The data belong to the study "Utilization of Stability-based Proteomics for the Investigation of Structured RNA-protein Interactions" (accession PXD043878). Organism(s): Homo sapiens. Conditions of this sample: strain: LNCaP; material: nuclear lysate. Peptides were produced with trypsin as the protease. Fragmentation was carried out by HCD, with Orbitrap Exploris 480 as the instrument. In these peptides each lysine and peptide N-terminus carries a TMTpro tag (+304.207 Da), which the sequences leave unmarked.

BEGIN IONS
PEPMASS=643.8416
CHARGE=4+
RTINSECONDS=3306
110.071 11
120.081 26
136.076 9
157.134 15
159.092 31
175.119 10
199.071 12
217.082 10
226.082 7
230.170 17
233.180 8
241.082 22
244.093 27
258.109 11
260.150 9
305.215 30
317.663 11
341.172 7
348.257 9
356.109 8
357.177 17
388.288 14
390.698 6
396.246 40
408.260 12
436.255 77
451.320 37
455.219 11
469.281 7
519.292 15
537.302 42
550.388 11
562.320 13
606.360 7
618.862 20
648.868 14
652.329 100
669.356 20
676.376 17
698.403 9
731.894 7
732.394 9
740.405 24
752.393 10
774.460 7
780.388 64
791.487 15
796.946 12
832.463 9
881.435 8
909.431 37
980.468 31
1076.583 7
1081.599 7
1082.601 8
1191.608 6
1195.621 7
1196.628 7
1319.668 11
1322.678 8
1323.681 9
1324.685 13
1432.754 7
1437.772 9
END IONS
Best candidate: MTDQEAIQDLWQW[Oxidation]RK
Confidence: likely
Competing matches: MTDQEAIQDLW[Oxidation]QWRK [unlikely]
The site of the modification is ambiguous.
Measured neutral mass: 2571.337 Da
Annotation for the leading candidate:
451.320: y1
469.281: y4++
562.320: y5++
618.862: y6++
676.376: y7++
740.405: y8++
796.946: y9++
832.463: y10++
436.255: b1
537.302: b2
652.329: b3
780.388: b4
909.431: b5
980.468: b6
791.487: y3-H2O
731.894: y8-NH3++
519.292: b2-H2O
408.260: a1
752.393: a4
881.435: a5
199.071: int TD-H2O
217.082: int TD
244.093: int DQ
258.109: int QE
357.177: int IQD
159.092: imm(W)
305.215: cleaved tag
732.394: y8-NH3++ isotope